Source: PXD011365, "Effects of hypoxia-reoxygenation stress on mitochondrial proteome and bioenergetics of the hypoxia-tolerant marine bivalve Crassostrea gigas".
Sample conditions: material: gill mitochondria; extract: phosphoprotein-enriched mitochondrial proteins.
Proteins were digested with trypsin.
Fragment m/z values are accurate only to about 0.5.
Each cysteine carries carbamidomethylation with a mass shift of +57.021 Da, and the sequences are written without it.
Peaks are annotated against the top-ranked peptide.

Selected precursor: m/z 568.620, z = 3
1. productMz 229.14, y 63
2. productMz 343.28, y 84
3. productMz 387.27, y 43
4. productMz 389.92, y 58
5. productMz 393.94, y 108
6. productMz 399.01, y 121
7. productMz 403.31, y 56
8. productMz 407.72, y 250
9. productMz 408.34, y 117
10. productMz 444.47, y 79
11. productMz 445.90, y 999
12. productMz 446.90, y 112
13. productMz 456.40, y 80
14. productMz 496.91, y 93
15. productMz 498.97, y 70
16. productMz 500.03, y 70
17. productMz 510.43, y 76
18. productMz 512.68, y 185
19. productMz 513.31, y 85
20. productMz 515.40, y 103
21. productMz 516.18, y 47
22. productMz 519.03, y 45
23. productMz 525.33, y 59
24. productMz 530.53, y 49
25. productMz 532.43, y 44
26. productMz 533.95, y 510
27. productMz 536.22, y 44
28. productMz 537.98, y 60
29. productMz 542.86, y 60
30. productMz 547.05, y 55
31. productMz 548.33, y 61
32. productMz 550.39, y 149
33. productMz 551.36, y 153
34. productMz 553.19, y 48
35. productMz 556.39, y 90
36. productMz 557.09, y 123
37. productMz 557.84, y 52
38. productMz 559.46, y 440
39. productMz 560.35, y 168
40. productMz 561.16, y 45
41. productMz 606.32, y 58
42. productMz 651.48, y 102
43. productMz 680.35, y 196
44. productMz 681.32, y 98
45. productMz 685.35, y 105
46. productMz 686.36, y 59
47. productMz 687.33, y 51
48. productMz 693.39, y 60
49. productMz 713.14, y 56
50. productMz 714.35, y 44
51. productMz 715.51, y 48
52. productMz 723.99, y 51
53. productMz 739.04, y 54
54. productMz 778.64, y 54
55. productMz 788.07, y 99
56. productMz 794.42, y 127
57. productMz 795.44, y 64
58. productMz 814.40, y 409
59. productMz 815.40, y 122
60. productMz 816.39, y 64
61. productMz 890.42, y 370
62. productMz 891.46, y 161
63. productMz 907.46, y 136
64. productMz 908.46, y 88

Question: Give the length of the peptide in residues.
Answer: The peptide has 14 residues.

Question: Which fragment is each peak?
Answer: 403.31 [y3], 680.35 [y5], 890.42 [y7], 445.90 [y7(2+)], 510.43 [y8(2+)], 723.99 [y12(2+)], 387.27 [b3], 685.35 [b6], 343.28 [b6(2+)], 814.40 [b7], 407.72 [b7(2+)], 456.40 [b8(2+)], 512.68 [b9(2+)], 651.48 [b11(2+)], 681.32 [y5 isotope], 686.36 [b6 isotope], 815.40 [b7 isotope], 891.46 [y7 isotope]

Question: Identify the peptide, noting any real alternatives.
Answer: TREGQIEPINYNNR (confident)

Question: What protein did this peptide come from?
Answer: Neuroglian (A0A8W8M0R5), residues 256 to 269.

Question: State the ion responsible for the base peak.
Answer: For m/z 445.90, the assignment is y7(2+): the last 7 residues (PINYNNR), charge 2+.

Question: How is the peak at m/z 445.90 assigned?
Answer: Peak at m/z 445.90, assigned y7(2+): the last 7 residues (PINYNNR), charge 2+.